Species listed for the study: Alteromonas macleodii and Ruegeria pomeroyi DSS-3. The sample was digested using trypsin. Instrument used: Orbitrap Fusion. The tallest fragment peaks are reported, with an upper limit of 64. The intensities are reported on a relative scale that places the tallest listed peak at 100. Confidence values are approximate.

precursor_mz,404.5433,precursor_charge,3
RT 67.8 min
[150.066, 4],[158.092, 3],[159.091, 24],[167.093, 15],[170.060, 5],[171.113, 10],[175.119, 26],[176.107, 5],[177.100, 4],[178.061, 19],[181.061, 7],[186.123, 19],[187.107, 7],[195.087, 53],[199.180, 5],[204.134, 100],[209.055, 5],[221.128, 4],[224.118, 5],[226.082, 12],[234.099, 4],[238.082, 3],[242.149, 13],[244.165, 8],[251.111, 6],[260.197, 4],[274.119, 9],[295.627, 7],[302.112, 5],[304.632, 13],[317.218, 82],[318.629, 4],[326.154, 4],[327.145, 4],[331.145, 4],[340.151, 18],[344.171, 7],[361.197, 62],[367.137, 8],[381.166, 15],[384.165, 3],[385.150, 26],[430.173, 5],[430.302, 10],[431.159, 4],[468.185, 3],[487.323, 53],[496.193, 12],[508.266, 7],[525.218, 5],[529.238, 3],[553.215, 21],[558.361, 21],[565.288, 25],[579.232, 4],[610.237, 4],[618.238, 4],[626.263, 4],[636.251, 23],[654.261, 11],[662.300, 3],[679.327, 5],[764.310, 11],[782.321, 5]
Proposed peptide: GHWDGTAGIIGK
Estimated confidence: 99%
Close rivals: none found
Modifications: none | Molecular formula: C54H82N16O16 | Calculated mass: 1210.6095 Da | Precursor mass error: -1.2 ppm | Intensity explained: 61%
Fragment assignments:
- imm W, 159.091
- a2, 167.093
- int(GI), 171.113
- y2-H2O, 186.123
- y2-NH3, 187.107
- b2, 195.087
- y2, 204.134
- int(AGI), 242.149
- y5²⁺, 244.165
- int(WD-CO), 274.119
- int(WD), 302.112
- y3, 317.218
- b6-H2O²⁺, 318.629
- b3, 381.166
- y4, 430.302
- y5, 487.323
- b4, 496.193
- a5, 525.218
- b5, 553.215
- y6, 558.361
- a6, 626.263
- b6-H2O, 636.251
- b6, 654.261
- b8-H2O, 764.310
- b8, 782.321